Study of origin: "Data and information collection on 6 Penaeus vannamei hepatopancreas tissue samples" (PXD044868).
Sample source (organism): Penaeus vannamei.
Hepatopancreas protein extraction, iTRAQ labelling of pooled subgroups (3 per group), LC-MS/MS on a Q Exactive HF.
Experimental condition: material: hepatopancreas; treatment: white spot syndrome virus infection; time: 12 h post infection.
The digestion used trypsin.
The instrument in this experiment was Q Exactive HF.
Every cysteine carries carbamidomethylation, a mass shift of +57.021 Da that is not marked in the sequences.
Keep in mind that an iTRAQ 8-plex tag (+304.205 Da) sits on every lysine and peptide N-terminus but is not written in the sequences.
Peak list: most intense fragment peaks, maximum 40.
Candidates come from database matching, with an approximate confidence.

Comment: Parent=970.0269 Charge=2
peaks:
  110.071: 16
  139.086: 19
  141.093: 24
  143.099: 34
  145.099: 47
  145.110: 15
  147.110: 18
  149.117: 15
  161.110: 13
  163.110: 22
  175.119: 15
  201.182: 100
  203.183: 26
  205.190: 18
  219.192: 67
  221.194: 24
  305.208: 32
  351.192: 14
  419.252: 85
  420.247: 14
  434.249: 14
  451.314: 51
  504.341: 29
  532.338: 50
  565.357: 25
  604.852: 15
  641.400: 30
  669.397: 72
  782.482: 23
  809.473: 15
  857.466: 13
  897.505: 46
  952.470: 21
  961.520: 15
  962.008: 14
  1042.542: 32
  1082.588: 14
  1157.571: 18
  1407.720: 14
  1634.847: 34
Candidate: NLHIDGQYENK
Estimated confidence: high
Modified residues: only the fixed ones
Molecular formula: C71[13C]14H135N23[15N]2O26
Calculated monoisotopic mass: 1938.0420 Da
Bonds covered: 8 of 10
Observed mass: 1938.039 Da
Stretches of unproven order: G6-Q7, Y8-E9
Peak labels: b1 419.252, b3 669.397, y1 451.314, b2 532.338, b5 897.505, y6 1042.542, a3 641.400, a2 504.341, y2 565.357, b4 782.482, y7 1157.571, imm H 110.071, precursor-NH3(2+) 961.520, y9 1407.720, b7 1082.588, y4 857.466